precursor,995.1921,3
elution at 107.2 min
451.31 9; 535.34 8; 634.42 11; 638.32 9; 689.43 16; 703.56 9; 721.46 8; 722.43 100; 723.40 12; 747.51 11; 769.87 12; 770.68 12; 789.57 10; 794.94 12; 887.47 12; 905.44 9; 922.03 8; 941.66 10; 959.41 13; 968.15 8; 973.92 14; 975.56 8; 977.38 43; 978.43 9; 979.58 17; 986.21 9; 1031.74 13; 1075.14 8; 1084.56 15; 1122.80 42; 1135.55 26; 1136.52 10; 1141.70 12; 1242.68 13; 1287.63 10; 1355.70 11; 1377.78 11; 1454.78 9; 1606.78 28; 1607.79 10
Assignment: (+304.21)-WEPTMGEPSSSIPTTVGSLPSSK(+304.21) (probable, 90%)
Modifications: a TMTpro tag on the N-terminus and a TMTpro tag on K23 | Elemental formula: C119[13C]14H213N27[15N]4O43S | Backbone bonds with an ion: 8 of 22 | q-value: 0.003 | From protein: Hamartin (Tsc1, Q9Z136) | Species: Rattus norvegicus | Residues the ladder does not order: W1-E7, P8-S10, P13-V16, S18-L19, P20-S22
Matched peaks: 451.31 y1, 689.43 a3 or y11++, 722.43 y4, 723.40 y4 iso1, 747.51 b11++, 789.57 y13++, 794.94 b12-H2O++, 905.44 y6-NH3, 979.58 y7, 1031.74 b17++, 1122.80 b19-H2O++, 1135.55 b7, 1136.52 b7 iso1, 1377.78 y11, 1606.78 b12, 1607.79 b12 iso1

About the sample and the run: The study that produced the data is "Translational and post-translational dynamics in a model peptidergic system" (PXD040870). This sample is of Rattus norvegicus origin. Conditions of this sample: strain: Sprague Dawley; material: supraoptic nucleus (neuronal cell bodies); group: treatments mixed within TMT plex: control and 48 h water deprivation; fraction: 12. Digestion of the proteins employed trypsin. Fragmentation: CID; instrument: Orbitrap Fusion Lumos. Fragment tolerance: 0.5 m/z.